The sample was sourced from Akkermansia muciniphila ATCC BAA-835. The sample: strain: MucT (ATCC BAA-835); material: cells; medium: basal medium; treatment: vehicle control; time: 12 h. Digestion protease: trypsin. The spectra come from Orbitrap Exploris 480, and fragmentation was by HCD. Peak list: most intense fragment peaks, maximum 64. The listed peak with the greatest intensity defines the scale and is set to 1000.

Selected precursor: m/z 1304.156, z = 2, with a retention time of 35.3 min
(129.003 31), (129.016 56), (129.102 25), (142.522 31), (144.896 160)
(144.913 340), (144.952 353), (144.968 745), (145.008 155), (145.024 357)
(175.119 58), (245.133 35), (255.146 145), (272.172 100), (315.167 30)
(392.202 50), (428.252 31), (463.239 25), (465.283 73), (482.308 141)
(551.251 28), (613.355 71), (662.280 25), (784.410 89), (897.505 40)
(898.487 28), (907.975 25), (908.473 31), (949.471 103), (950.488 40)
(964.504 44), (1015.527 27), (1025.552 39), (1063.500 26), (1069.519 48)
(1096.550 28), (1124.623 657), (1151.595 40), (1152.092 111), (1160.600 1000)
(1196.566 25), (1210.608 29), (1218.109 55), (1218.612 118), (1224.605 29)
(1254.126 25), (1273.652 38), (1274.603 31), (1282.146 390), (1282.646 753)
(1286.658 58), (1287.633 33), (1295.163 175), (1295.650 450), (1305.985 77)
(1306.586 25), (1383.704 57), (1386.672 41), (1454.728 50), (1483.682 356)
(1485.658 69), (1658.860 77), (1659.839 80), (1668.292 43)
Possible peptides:
1. TADQYTIRGFAGSDVQIGNMPLPR (prob. 0.99)
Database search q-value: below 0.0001
Order not fixed by the main ion series: T1-A2, Y5-T6, G9-F10, G12-D14, G18-N19, P21-L22
Peak labels:
(129.003 31) <n/a>, (129.016 56) <n/a>, (129.102 25) <n/a>, (142.522 31) <n/a>, (144.896 160) <n/a>
(144.913 340) <n/a>, (144.952 353) <n/a>, (144.968 745) <n/a>, (145.008 155) <n/a>, (145.024 357) <n/a>
(175.119 58) <y1>, (245.133 35) <n/a>, (255.146 145) <y2-NH3>, (272.172 100) <y2>, (315.167 30) <n/a>
(392.202 50) <n/a>, (428.252 31) <n/a>, (463.239 25) <n/a>, (465.283 73) <y4-NH3>, (482.308 141) <y4>
(551.251 28) <n/a>, (613.355 71) <y5>, (662.280 25) <b6-H2O>, (784.410 89) <y7>, (897.505 40) <y8>
(898.487 28) <n/a>, (907.975 25) <y17²⁺>, (908.473 31) <y17²⁺ iso1>, (949.471 103) <b8>, (950.488 40) <n/a>
(964.504 44) <y18²⁺>, (1015.527 27) <n/a>, (1025.552 39) <y9>, (1063.500 26) <b20²⁺>, (1069.519 48) <n/a>
(1096.550 28) <y20²⁺>, (1124.623 657) <y10>, (1151.595 40) <y21-H2O²⁺>, (1152.092 111) <y21-NH3²⁺>, (1160.600 1000) <y21²⁺>
(1196.566 25) <n/a>, (1210.608 29) <n/a>, (1218.109 55) <y22²⁺>, (1218.612 118) <y22²⁺ iso1>, (1224.605 29) <b11>
(1254.126 25) <n/a>, (1273.652 38) <n/a>, (1274.603 31) <n/a>, (1282.146 390) <n/a>, (1282.646 753) <n/a>
(1286.658 58) <n/a>, (1287.633 33) <n/a>, (1295.163 175) <precursor-H2O²⁺>, (1295.650 450) <precursor-NH3²⁺>, (1305.985 77) <n/a>
(1306.586 25) <n/a>, (1383.704 57) <y13>, (1386.672 41) <n/a>, (1454.728 50) <y14>, (1483.682 356) <b14>
(1485.658 69) <n/a>, (1658.860 77) <y16>, (1659.839 80) <n/a>, (1668.292 43) <n/a>